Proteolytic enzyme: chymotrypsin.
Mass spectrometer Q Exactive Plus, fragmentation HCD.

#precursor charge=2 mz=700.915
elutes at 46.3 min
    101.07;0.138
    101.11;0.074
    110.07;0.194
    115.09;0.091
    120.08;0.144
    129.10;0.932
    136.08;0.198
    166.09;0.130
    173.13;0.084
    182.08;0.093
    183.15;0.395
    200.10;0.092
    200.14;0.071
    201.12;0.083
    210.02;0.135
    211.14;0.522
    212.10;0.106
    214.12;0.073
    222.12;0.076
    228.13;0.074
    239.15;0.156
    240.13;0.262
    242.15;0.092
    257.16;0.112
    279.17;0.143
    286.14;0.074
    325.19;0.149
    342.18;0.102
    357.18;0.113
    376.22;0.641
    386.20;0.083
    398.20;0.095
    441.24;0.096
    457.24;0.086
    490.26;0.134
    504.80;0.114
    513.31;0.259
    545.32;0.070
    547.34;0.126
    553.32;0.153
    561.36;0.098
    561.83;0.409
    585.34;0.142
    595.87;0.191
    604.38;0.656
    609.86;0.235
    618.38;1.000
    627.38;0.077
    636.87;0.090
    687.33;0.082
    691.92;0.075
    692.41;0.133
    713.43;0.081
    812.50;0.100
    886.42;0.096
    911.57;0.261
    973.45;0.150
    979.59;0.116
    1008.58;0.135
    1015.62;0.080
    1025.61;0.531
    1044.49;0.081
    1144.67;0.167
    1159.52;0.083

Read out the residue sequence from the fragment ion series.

The precursor has m/z 700.915 and charge 2+, which gives a neutral mass of 1399.815 Da.

y series | from C-terminus | start H2O + H+ (19.018):
y1 166.09: +147.07 = F
y2 279.17: +113.08 = L/I
y3 376.22: +97.05 = P
y4 490.26: +114.04 = N
y 1015.62: +525.36 = a gap (residues unknown)
y 1144.67: +129.05 = E
Last y -> MH+ (whole peptide): 256.15 = a gap that could be K + Q

The b series is read from the N-terminus and starts from a proton (1.007):
b2 257.16: +256.15 = a gap that could be K + Q
b3 386.20: +129.04 = E
b4 457.24: +71.04 = A
b5 585.34: +128.10 = K
b6 713.43: +128.09 = K
b7 812.50: +99.07 = V
b8 911.57: +99.07 = V
b9 1025.61: +114.04 = N
The whole peptide (MH+ - H2O) lies 357.20 above the last b ion, matching a gap (residues unknown)

So far the sequence reads {256.15}EAKKVVNPLF, with masses in place of the unread parts. I and L are not distinguished.

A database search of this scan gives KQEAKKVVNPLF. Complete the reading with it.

256.15: KQ, 256.154 by calculation
Calculated mass 1399.819 Da; observed 1399.815 Da.

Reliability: near certain, 99%
Fragment matches: 166.09: y1; 279.17: y2; 376.22: y3; 490.26: y4; 1015.62: y9; 1144.67: y10; 636.87: y11++; 257.16: b2; 386.20: b3; 457.24: b4; 585.34: b5; 713.43: b6; 812.50: b7; 911.57: b8; 1025.61: b9; 513.31: b9++; 561.83: b10++; 618.38: b11++; 239.15: b2-H2O; 240.13: b2-NH3; 1008.58: b9-NH3; 504.80: b9-NH3++; 553.32: b10-NH3++; 609.86: b11-NH3++; 101.11: a1; 183.15: int(PL-CO); 200.14: int(AK); 211.14: int(PL); 212.10: int(NP); 214.12: int(VN); 325.19: int(NPL); 101.07: imm Q; 120.08: imm F